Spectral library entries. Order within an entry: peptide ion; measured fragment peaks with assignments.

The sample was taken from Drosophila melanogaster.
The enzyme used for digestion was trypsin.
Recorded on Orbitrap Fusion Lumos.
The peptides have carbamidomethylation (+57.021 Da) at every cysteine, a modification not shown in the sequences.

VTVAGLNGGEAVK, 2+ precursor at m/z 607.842
120.082 ... 6%
129.106 ... 2%
136.076 ... 4%
143.119 ... 5%
146.503 ... 2%
147.114 ... 6% <y1+>
173.130 ... 20% <a2+>
183.114 ... 11% <b2-H2O+>
201.125 ... 25% <b2+>
225.045 ... 5%
230.112 ... 4%
239.097 ... 7%
255.206 ... 5%
282.185 ... 24% <b3-H2O+>
298.321 ... 4%
380.368 ... 4%
471.990 ... 4%
507.785 ... 7% <y11++>
560.322 ... 11%
674.359 ... 28% <y7+>
675.341 ... 7%
747.307 ... 7%
787.446 ... 13% <y8+>
844.460 ... 87% <y9+>
873.496 ... 7%
885.454 ... 7%
915.499 ... 100% <y10+>
1014.574 ... 37% <y11+>
1015.562 ... 8%
1116.597 ... 9%
1213.669 ... 78%
Confidence: 0.99

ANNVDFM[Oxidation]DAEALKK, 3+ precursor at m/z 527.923
132.494 ... 4%
136.075 ... 7%
141.065 ... 10%
147.112 ... 9% <y1+>
157.132 ... 7%
169.060 ... 16% <b2-NH3+>
186.086 ... 22% <b2+>
186.123 ... 19%
235.110 ... 12%
275.207 ... 12% <y2+>
289.162 ... 7%
300.129 ... 10% <b3+>
303.634 ... 6%
337.151 ... 12%
354.182 ... 8%
410.146 ... 7%
435.697 ... 10%
461.249 ... 15%
510.264 ... 10%
523.266 ... 49%
549.272 ... 10%
557.322 ... 12%
560.289 ... 16% <y10-CH4SO++>
569.798 ... 9%
578.786 ... 14%
588.357 ... 11%
592.287 ... 38% <y10++>
592.798 ... 17%
605.317 ... 11%
609.819 ... 10% <y11-CH4SO++>
613.803 ... 8%
633.312 ... 13% <y11-NH3++>
634.298 ... 23%
635.313 ... 11%
641.814 ... 17% <y11++>
642.350 ... 11%
647.297 ... 10%
651.320 ... 51%
652.314 ... 10%
658.338 ... 16%
659.409 ... 12% <y6+>
666.847 ... 16%
671.845 ... 13%
672.357 ... 13%
691.308 ... 10%
698.850 ... 24% <y12++>
707.359 ... 11%
735.392 ... 11%
750.387 ... 26%
774.441 ... 32% <y7+>
921.475 ... 22% <y8+>
922.513 ... 11%
941.452 ... 13%
1068.532 ... 63% <y9+>
1119.599 ... 12%
1183.565 ... 41% <y10+>
1225.595 ... 37%
1243.611 ... 100%
1261.629 ... 58%
1360.689 ... 38%
Confidence: 0.99